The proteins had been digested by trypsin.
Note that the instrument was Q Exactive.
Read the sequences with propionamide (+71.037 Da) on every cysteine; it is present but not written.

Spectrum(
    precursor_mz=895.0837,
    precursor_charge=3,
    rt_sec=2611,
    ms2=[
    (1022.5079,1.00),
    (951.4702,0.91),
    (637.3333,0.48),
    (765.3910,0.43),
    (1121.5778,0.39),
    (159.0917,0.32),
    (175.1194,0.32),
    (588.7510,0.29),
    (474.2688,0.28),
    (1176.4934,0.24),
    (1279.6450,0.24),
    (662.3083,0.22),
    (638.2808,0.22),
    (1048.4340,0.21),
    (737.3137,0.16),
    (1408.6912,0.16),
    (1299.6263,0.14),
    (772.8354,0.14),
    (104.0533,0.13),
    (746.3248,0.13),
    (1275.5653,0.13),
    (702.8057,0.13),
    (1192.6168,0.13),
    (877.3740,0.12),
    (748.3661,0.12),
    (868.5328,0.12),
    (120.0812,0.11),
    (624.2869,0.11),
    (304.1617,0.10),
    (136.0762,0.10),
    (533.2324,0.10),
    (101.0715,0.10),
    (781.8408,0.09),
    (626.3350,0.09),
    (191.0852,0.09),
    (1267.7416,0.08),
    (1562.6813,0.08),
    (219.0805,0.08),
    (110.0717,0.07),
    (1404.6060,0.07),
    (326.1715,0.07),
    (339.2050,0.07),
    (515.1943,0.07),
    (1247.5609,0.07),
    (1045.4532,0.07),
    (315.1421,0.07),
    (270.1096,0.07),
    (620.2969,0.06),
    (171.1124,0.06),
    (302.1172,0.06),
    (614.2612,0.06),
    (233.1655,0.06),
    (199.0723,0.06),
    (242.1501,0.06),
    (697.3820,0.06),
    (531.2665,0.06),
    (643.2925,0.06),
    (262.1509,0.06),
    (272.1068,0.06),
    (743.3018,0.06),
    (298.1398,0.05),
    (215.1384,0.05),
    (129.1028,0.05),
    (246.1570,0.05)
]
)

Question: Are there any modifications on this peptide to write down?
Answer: No, nothing to report.

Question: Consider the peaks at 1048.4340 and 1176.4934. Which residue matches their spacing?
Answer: The residue matching the gap of 128.0594 is glutamine (Q), residue mass 128.0586.

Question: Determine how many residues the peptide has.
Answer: Peptide length = 22 residues.

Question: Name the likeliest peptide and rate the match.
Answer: MSTWRPCDQVESAVAWQYGIER
ID confidence: 99%

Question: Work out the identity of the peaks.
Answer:
101.0715 Q immonium
104.0533 M immonium
136.0762 Y immonium
159.0917 W immonium
171.1124 internal-AV
175.1194 y1
191.0852 a2
219.0805 b2
242.1501 internal-AVA
272.1068 internal-PC
302.1172 b3-H2O
304.1617 y2
474.2688 y4
515.1943 internal-PCDQ
531.2665 internal-STWR
588.7510 b9++
614.2612 internal-PCDQV
637.3333 y5
638.2808 b10++
662.3083 b5
702.8057 b11++
737.3137 b12-H2O++
743.3018 internal-PCDQVE
746.3248 b12++
748.3661 y6-NH3
765.3910 y6
772.8354 b13-H2O++
781.8408 b13++
951.4702 y7
1022.5079 y8
1048.4340 b8
1121.5778 y9
1176.4934 b9
1192.6168 y10
1247.5609 a10
1275.5653 b10
1279.6450 y11
1404.6060 b11
1408.6912 y12
1562.6813 b13

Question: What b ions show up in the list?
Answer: b2, b5, b8, b9, b10, b11, b12 and b13.

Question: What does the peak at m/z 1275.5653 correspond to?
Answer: At m/z 1275.5653: b10, corresponding to the first 10 residues (MSTWRPCDQV), charge 1+.

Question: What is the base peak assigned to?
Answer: The ion y8 gives the peak at m/z 1022.5079; it corresponds to the last 8 residues (AWQYGIER), charge 1+.

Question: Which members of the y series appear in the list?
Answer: y1, y2, y4, y5, y6, y7, y8, y9, y10, y11 and y12.